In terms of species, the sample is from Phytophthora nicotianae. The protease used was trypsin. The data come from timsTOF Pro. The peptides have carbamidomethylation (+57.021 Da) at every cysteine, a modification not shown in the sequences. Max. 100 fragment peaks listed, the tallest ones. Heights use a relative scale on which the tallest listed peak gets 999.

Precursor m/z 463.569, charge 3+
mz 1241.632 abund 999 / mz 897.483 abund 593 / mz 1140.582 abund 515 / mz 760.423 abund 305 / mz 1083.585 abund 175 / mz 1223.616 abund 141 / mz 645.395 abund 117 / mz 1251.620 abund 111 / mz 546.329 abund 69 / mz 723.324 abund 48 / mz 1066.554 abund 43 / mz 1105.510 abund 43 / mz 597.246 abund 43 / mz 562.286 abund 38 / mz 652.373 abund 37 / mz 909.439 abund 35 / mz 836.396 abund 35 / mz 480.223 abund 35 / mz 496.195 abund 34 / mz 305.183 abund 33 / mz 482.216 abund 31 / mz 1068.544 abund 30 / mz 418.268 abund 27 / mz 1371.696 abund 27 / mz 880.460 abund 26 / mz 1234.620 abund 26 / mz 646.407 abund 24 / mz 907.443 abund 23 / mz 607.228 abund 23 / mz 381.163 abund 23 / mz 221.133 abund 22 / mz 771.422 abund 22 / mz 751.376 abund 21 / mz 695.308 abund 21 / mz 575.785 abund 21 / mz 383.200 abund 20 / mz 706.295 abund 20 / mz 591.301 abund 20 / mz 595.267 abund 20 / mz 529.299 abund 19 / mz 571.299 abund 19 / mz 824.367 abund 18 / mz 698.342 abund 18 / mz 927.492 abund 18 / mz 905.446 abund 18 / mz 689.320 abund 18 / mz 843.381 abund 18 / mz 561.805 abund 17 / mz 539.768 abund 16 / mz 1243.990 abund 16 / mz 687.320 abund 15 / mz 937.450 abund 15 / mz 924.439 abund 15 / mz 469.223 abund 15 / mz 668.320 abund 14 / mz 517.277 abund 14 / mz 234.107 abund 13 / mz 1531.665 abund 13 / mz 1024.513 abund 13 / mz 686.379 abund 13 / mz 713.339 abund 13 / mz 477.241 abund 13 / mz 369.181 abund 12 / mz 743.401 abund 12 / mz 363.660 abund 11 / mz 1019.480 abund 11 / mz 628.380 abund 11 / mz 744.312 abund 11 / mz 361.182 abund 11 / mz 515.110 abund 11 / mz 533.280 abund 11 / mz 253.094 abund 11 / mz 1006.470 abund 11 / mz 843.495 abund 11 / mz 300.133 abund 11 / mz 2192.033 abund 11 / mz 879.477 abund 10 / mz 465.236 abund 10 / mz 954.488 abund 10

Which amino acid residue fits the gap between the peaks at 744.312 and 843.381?
Gap 99.069: valine (V), residue mass 99.068.

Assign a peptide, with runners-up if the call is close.
FTGWHDVQLSAK (prob. 99%)

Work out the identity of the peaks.
305.183 (y(3)), 418.268 (y(4)), 546.329 (y(5)), 645.395 (y(6)), 760.423 (y(7)), 897.483 (y(8)), 1140.582 (y(10)), 1241.632 (y(11)), 744.312 (b(6)), 843.381 (b(7)), 529.299 (y(5)-NH3), 743.401 (y(7)-NH3), 879.477 (y(8)-H2O), 880.460 (y(8)-NH3), 533.280 (y(9)-H2O++), 562.286 (y(10)-NH3++), 1223.616 (y(11)-H2O), 253.094 (int. HD), 480.223 (int. HDVQ), 482.216 (int. TGWH), 496.195 (int. GWHD)

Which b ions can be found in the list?
b6 and b7.

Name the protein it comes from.
Phosphoglycerate mutase (L914_16306, W2MNP3), residues 37 to 48 (shared; other genes: 2).

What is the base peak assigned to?
m/z 1241.632, ion y(11), the last 11 residues (TGWHDVQLSAK), charge 1+.

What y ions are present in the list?
y3, y4, y5, y6, y7, y8, y10 and y11.